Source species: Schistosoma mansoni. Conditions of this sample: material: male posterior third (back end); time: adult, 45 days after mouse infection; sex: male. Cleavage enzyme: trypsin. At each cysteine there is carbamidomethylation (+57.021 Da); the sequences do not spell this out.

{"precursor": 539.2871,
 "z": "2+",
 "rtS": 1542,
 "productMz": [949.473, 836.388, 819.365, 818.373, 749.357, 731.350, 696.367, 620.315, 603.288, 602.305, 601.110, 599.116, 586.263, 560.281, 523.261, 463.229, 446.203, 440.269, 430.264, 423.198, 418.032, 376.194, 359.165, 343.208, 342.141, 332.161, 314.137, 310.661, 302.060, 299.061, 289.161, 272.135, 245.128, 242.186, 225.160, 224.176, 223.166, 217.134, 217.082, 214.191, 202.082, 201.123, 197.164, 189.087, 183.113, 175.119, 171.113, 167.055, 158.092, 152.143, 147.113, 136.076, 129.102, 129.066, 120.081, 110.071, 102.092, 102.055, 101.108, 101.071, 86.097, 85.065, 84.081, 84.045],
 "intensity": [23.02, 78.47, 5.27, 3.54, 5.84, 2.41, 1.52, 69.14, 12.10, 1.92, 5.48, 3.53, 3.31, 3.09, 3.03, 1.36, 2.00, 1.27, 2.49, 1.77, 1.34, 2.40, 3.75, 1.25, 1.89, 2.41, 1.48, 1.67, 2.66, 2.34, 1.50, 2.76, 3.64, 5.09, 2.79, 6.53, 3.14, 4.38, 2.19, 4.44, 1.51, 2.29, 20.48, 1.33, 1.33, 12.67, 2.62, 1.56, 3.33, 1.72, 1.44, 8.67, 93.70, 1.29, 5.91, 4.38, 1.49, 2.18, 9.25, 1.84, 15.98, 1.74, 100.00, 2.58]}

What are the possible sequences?
KISEPFSNR
Confidence in the match: firm, 99%

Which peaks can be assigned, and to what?
175.119,y1
289.161,y2
376.194,y3
523.261,y4
620.315,y5
310.661,y5^2+
749.357,y6
836.388,y7
949.473,y8
242.186,b2
158.092,y1-NH3
272.135,y2-NH3
359.165,y3-NH3
602.305,y5-H2O
603.288,y5-NH3
731.350,y6-H2O
818.373,y7-H2O
819.365,y7-NH3
224.176,b2-H2O
225.160,b2-NH3
101.108,a1
214.191,a2
183.113,internal-IS-H2O
189.087,internal-SE-CO
201.123,internal-IS
202.082,internal-SN
217.082,internal-SE
217.134,internal-PF-CO
245.128,internal-PF
314.137,internal-SEP
332.161,internal-PFS
446.203,internal-PFSN
84.045,imm(E-H2O)
84.081,imm(K-NH3)
86.097,imm(L/I)
102.055,imm(E)
120.081,imm(F)

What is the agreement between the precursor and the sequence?
Calculation gives m/z 539.2880, hence an error of -1.7 ppm.

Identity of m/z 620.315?
The peak at m/z 620.315 is y5: the last 5 residues (PFSNR), charge 1+.

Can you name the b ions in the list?
b2.

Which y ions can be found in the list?
y1, y2, y3, y4, y5, y6, y7 and y8.